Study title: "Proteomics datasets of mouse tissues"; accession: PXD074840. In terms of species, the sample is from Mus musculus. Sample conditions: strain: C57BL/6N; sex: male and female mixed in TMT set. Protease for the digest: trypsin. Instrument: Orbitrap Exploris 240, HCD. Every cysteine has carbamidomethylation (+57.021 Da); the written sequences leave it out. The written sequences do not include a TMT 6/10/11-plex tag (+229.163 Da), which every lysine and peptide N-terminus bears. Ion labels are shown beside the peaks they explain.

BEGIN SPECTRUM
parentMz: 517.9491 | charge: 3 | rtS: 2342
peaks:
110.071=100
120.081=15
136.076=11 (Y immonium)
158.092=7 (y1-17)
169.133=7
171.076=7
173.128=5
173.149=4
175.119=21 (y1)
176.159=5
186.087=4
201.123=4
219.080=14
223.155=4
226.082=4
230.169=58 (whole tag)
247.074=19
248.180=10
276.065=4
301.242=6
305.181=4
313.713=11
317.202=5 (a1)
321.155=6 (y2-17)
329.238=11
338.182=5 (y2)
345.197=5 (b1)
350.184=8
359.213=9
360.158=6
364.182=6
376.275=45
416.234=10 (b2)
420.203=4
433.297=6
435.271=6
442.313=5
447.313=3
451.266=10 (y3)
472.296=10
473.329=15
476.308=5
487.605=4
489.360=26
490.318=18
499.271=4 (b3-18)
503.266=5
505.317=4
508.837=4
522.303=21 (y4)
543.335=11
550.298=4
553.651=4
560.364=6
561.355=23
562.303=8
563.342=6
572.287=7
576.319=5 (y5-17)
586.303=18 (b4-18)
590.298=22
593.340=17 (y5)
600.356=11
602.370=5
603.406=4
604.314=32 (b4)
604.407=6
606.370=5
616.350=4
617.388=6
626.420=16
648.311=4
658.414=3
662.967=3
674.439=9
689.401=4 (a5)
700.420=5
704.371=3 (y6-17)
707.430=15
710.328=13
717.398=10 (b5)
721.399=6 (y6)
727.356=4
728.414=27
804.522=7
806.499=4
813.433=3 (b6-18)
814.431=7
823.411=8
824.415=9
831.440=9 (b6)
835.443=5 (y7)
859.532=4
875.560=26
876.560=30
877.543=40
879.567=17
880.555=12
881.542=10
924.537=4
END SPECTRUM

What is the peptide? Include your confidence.
* DATSLNQAALYR | secure, 99%

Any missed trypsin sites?
No missed cleavages.

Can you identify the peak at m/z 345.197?
The signal at m/z 345.197 corresponds to b1, namely the first residue (D), charge 1+.